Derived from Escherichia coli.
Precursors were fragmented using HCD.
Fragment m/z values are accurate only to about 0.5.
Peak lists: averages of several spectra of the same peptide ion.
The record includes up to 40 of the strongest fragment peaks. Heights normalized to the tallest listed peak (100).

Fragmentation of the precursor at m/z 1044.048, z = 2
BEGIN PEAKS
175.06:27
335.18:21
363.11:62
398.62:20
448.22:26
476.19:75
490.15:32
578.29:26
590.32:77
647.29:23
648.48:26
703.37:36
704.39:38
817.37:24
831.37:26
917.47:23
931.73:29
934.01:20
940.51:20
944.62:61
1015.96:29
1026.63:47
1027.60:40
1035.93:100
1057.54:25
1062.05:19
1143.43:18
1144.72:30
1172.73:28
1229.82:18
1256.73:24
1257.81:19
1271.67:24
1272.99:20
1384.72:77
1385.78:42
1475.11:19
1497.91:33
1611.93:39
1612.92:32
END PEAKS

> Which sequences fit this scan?
1. Q(pyro)NHINLGAIQVVVLDEADR [0.99]

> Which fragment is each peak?
175.06 = y1, 490.15 = y4, 817.37 = y7, 1143.43 = y10, 1256.73 = y11, 1384.72 = y13, 1497.91 = y14, 1611.93 = y15, 931.73 = y17^2+, 363.11 = b3, 476.19 = b4, 590.32 = b5, 703.37 = b6, 831.37 = b8, 944.62 = b9, 335.18 = a3, 448.22 = a4, 1035.93 = precursor-NH3^2+, 1257.81 = y11 isotope, 1385.78 = y13 isotope, 1612.92 = y15 isotope